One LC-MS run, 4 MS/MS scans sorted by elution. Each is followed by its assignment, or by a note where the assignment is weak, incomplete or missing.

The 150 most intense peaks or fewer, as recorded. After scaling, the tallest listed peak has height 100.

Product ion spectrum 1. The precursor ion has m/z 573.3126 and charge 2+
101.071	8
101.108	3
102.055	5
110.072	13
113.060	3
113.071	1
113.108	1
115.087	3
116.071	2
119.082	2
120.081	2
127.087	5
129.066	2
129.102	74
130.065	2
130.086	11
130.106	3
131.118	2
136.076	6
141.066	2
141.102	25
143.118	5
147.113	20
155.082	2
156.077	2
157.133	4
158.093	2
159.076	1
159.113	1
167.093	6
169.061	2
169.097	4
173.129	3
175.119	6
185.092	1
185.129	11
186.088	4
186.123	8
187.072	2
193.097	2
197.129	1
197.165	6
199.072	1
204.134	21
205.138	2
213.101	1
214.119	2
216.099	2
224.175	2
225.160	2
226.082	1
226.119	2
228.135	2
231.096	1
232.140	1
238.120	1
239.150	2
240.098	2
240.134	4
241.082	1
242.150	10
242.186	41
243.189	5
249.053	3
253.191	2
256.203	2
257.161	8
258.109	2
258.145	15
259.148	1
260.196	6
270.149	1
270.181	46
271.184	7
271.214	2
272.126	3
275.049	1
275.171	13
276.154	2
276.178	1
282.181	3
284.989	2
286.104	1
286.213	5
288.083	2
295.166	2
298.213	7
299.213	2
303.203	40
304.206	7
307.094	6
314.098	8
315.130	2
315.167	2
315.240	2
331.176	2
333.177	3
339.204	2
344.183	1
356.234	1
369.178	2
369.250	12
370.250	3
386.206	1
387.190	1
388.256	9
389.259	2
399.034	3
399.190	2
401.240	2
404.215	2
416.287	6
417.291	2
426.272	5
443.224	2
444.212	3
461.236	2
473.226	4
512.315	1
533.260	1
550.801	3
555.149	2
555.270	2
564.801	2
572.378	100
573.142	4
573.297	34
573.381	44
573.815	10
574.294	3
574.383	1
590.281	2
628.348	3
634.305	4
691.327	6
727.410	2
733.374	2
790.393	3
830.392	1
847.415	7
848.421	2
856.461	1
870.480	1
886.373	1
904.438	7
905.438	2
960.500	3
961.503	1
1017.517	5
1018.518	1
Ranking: {"KLNVTEQE(+57.02)K": 0.75}
Observed mass: 1144.611 Da
Explained peaks: imm Q at 101.071 | a1+ at 101.108 | imm E at 102.055 | y1-H2O+ at 129.102 | y1-NH3+ at 130.086 | y1-H2O+ M+1 at 130.106 | y1+ at 147.113 | b2-H2O+ at 224.175 | b2-NH3+ at 225.160 | b2+ at 242.186 | b2+ M+1 at 243.189 | y2-H2O+ at 315.167 | y2+ at 333.177 | b3-NH3+ at 339.204 | y6-NH3++ at 387.190 | y3-H2O+ at 443.224 | y3-NH3+ at 444.212 | y3+ at 461.236 | p-NH3++ at 564.801 | y4+ at 590.281 | y5+ at 691.327 | y6+ at 790.393 | y7+ at 904.438 | y7+ M+1 at 905.438 | y8+ at 1017.517 | y8+ M+1 at 1018.518

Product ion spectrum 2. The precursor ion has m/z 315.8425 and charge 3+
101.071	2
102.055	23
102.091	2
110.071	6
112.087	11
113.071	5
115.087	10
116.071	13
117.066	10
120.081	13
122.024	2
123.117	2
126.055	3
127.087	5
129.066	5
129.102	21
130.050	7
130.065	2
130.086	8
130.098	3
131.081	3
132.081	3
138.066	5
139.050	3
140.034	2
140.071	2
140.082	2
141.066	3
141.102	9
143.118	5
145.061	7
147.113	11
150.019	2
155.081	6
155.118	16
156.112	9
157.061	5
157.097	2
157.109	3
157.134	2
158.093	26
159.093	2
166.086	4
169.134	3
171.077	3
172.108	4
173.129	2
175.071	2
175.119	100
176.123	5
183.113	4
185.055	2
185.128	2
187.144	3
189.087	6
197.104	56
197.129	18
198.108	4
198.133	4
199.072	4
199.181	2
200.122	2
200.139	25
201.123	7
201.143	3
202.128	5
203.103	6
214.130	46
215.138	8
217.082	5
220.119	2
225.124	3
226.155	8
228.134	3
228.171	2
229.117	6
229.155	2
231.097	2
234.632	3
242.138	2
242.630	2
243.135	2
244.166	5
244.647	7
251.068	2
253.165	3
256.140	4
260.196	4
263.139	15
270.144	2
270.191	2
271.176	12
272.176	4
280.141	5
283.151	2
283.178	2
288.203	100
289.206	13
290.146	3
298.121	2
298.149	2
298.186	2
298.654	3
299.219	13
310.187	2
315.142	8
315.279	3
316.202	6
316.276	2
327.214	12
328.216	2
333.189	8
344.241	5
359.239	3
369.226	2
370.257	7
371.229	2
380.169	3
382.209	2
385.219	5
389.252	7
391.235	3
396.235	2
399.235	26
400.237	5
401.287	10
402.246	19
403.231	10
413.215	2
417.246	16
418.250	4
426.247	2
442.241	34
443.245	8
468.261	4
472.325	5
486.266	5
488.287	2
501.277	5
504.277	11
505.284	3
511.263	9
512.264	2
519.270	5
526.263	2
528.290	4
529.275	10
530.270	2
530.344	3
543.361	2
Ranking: {"GRLDSELR": 0.90}
Observed mass: 944.506 Da
Explained peaks: imm E at 102.055 | imm R-NH3 at 112.087 | y1-H2O+ at 157.109 | y1-NH3+ at 158.093 | y1+ at 175.119 | y1+ M+1 at 176.123 | int SE-CO at 189.087 | b2-NH3+ at 197.104 | b2-NH3+ M+1 at 198.108 | int SE-H2O at 199.072 | y3-H2O++ at 200.122 | int LD-CO at 201.123 | b2+ at 214.130 | int EL-CO at 215.138 | int SE at 217.082 | int EL-H2O at 225.124 | int LD at 229.117 | int EL at 243.135 | y2-H2O+ at 270.191 | y2-NH3+ at 271.176 | y2+ at 288.203 | y2+ M+1 at 289.206 | a3+ at 299.219 | b3-NH3+ at 310.187 | b3+ at 327.214 | b3+ M+1 at 328.216 | int RLD at 385.219 | y3-H2O+ at 399.235 | y3-H2O+ M+1 at 400.237 | y3+ at 417.246 | y3+ M+1 at 418.250 | b4+ at 442.241 | b4+ M+1 at 443.245 | y4-H2O+ at 486.266 | a5+ at 501.277 | y4+ at 504.277 | y4+ M+1 at 505.284 | b5-H2O+ at 511.263 | b5-H2O+ M+1 at 512.264 | b5+ at 529.275

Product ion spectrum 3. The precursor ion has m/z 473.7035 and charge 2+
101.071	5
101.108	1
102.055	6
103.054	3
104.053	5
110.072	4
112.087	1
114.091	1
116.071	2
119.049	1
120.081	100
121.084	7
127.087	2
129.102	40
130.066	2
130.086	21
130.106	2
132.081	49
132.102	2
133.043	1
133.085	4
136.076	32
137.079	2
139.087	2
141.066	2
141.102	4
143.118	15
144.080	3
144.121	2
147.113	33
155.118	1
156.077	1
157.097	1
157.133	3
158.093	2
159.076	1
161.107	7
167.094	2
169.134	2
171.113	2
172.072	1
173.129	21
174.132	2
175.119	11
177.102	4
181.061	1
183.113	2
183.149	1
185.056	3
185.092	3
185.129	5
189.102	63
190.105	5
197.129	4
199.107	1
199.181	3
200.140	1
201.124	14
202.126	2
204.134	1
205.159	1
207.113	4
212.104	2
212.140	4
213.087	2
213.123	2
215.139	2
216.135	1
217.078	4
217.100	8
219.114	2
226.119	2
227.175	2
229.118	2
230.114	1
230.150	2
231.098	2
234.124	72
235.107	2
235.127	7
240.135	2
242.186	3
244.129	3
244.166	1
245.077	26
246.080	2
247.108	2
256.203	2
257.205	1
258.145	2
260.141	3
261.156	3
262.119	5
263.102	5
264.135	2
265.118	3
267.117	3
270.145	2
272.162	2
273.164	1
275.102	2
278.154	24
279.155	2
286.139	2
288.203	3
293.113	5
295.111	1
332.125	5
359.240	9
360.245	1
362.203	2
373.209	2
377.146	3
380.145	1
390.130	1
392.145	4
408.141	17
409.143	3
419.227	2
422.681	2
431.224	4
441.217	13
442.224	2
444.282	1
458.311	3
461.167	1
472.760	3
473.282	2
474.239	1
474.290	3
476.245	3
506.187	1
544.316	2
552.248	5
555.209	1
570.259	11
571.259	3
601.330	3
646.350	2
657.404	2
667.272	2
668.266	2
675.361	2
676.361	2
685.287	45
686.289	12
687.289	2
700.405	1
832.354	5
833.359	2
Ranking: {"(+57.02)-GFDEYMK": 0.85}
Protein: Fatty acid-binding protein 5 (FABP5, Q01469)
Observed mass: 945.392 Da
Explained peaks: imm K at 101.108 | imm E at 102.055 | imm M at 104.053 | imm F at 120.081 | imm F M+1 at 121.084 | y1-H2O+ at 129.102 | y1-NH3+ at 130.086 | y1-H2O+ M+1 at 130.106 | imm Y at 136.076 | imm Y M+1 at 137.079 | y1+ at 147.113 | a2+ at 234.124 | int FD-CO at 235.107 | a2+ M+1 at 235.127 | int DE at 245.077 | int DE M+1 at 246.080 | y2-H2O+ at 260.141 | b2+ at 262.119 | int FD at 263.102 | int EY-CO at 265.118 | int YM-CO at 267.117 | int EY-H2O at 275.102 | y2+ at 278.154 | y2+ M+1 at 279.155 | int EY at 293.113 | int YM at 295.111 | b3+ at 377.146 | int DEY-H2O at 390.130 | int FDE at 392.145 | int DEY at 408.141 | int DEY M+1 at 409.143 | y3+ at 441.217 | y3+ M+1 at 442.224 | b4+ at 506.187 | y4-H2O+ at 552.248 | int FDEY at 555.209 | y4+ at 570.259 | y4+ M+1 at 571.259 | y5-H2O+ at 667.272 | y5-NH3+ at 668.266 | y5+ at 685.287 | y5+ M+1 at 686.289 | y5+ M+2 at 687.289 | y6+ at 832.354 | y6+ M+1 at 833.359

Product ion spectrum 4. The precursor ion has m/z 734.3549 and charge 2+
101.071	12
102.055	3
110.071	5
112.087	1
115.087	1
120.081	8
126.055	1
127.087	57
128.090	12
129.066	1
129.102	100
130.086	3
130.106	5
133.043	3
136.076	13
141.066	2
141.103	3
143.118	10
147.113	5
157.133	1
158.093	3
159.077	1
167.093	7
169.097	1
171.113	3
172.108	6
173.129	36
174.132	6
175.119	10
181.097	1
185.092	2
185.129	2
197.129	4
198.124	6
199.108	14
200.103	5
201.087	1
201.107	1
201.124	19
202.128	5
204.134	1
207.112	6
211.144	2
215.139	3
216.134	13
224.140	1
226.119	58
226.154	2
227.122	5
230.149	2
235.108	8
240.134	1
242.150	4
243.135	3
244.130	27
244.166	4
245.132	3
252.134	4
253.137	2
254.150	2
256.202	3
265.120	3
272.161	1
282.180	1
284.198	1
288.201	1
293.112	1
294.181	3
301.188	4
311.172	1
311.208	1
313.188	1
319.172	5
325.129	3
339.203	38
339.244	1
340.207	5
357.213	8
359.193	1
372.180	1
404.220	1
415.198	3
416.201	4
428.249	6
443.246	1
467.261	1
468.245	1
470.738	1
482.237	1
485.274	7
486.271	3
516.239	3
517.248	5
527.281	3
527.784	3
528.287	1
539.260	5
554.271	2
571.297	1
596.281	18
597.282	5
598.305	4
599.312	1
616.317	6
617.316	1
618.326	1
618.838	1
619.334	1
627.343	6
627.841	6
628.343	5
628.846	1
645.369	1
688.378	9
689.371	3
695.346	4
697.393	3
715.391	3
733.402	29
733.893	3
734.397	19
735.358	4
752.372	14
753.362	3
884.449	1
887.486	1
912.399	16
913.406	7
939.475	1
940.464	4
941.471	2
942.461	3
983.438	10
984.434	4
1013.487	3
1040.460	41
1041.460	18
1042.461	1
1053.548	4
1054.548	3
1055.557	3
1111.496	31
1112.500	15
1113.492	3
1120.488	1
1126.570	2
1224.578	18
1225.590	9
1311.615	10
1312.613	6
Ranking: {"(+57.02)-VSLAGAC(+57.02)GVGGYGSR": 0.85}
Protein: Keratin, type II cytoskeletal 5 (KRT5, P13647)
Observed mass: 1466.695 Da
Explained peaks: int AG-CO at 101.071 | imm R-NH3 at 112.087 | int AG at 129.066 | a1+ at 129.102 | a1+ M+1 at 130.106 | imm C(cam) at 133.043 | imm Y at 136.076 | int LA-CO at 157.133 | y1-NH3+ at 158.093 | int SL-CO at 173.129 | int SL-CO M+1 at 174.132 | y1+ at 175.119 | int LA at 185.129 | int AGA at 200.103 | int AGA M+1 at 201.107 | int SL at 201.124 | int SL M+1 at 202.128 | a2+ at 216.134 | b2-H2O+ at 226.119 | b2-H2O+ M+1 at 227.122 | int LAG at 242.150 | b2+ at 244.130 | b2+ M+1 at 245.132 | int SLA-H2O at 254.150 | int SLA at 272.161 | int LAGA at 313.188 | y3+ at 319.172 | b3-H2O+ at 339.203 | b3-H2O+ M+1 at 340.207 | b3+ at 357.213 | b4+ at 428.249 | b5-H2O+ at 467.261 | y4+ at 482.237 | b5+ at 485.274 | y5+ at 539.260 | y6+ at 596.281 | y6+ M+1 at 597.282 | y7+ at 695.346 | y8+ at 752.372 | y9+ at 912.399 | y9+ M+1 at 913.406 | y10+ at 983.438 | y10+ M+1 at 984.434 | y11+ at 1040.460 | y11+ M+1 at 1041.460 | y11+ M+2 at 1042.461 | y12+ at 1111.496 | y12+ M+1 at 1112.500 | y13+ at 1224.578 | y13+ M+1 at 1225.590 | y14+ at 1311.615 | y14+ M+1 at 1312.613

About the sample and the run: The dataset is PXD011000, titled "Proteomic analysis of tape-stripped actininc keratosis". The sample was obtained from Homo sapiens. Digested with trypsin. Fragment spectra were generated by HCD and measured on Q Exactive.